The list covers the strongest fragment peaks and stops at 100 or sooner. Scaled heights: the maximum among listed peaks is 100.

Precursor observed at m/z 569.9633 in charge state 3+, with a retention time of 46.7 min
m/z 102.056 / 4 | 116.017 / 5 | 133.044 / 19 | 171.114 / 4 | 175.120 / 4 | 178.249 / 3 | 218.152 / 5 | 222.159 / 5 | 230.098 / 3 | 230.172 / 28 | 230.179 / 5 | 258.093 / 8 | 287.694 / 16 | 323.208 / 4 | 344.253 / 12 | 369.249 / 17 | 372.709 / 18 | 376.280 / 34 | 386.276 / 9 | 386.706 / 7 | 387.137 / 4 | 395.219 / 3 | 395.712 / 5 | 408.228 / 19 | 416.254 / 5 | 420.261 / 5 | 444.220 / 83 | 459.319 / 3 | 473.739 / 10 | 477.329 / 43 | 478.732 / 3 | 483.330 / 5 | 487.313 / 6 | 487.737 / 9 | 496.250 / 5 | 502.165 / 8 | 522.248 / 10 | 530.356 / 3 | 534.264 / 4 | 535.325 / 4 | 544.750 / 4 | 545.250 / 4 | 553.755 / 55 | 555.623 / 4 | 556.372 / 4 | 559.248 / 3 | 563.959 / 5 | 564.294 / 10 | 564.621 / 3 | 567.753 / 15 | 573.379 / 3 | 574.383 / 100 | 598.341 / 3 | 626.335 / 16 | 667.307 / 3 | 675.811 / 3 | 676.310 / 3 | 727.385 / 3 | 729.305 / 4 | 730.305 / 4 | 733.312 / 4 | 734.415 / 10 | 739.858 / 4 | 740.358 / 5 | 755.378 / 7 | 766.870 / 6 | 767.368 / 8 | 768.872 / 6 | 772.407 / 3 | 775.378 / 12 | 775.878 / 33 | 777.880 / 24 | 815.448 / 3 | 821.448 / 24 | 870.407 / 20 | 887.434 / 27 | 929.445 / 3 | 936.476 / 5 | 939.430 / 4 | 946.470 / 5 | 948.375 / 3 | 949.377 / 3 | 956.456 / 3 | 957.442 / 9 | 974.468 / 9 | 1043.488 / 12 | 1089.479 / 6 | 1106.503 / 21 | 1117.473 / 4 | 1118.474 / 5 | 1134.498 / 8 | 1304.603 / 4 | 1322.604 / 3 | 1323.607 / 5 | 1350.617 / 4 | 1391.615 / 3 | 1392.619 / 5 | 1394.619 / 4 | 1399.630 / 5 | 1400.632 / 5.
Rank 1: (tmt)-RPC(cam)EDSC(cam)PTK(tmt), probability 99%
Formula: C64[13C]8H120N18[15N]2O23S2 | Calculated mass: 1706.8486 Da | Precursor error: +11.4 ppm | Share of listed intensity explained: 59% | Backbone bonds with an ion: 8 of 9 | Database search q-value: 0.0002 | Organism: Desulfitobacterium hafniense | Precursor neutral mass: 1706.868 Da | Stretches of unproven order: C3-E4
Ions assigned: {"immonium E": 102.056, "immonium C(cam)": 133.044, "internal PC(cam)-CO": 230.098, "cleaved tag": 230.172, "internal PC(cam)": 258.093, "y3++": 287.694, "y1+": 376.280, "b1+": 386.276, "b4++": 386.706, "internal PC(cam)E": 387.137, "b5++": 444.220, "y2-H2O+": 459.319, "y2+": 477.329, "b6-H2O++": 478.732, "b2+": 483.330, "b6++": 487.737, "internal PC(cam)ED": 502.165, "y3-H2O+": 556.372, "parent-H2O+++": 563.959, "parent-H2O+++ 13C": 564.294, "b7++": 567.753, "y3+": 574.383, "b3-NH3+": 626.335, "y4+": 734.415, "b4-NH3+": 755.378, "b4+": 772.407, "y5+": 821.448, "b5-NH3+": 870.407, "b5+": 887.434, "y6+": 936.476, "a6+": 946.470, "b6-H2O+": 956.456, "b6-NH3+": 957.442, "b6+": 974.468, "a7+": 1106.503, "b7-NH3+": 1117.473, "b7-NH3+ 13C": 1118.474, "b7+": 1134.498, "y9-H2O+": 1304.603, "y9+": 1322.604}

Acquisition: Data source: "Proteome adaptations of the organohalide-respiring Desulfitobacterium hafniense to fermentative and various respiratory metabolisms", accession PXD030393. The analysed material came from Desulfitobacterium hafniense DCB-2. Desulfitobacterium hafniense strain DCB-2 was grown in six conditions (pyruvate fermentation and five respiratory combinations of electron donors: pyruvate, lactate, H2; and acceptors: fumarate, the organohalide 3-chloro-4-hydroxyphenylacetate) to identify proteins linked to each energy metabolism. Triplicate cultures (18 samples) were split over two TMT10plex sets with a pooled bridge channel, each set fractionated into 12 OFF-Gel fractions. Sample conditions: strain: DCB-2; material: cells; extract: OFF-Gel peptide fraction; fraction: 07. Protease for the digest: trypsin. The mass spectrometer used was Orbitrap Fusion Lumos, with HCD as the fragmentation method.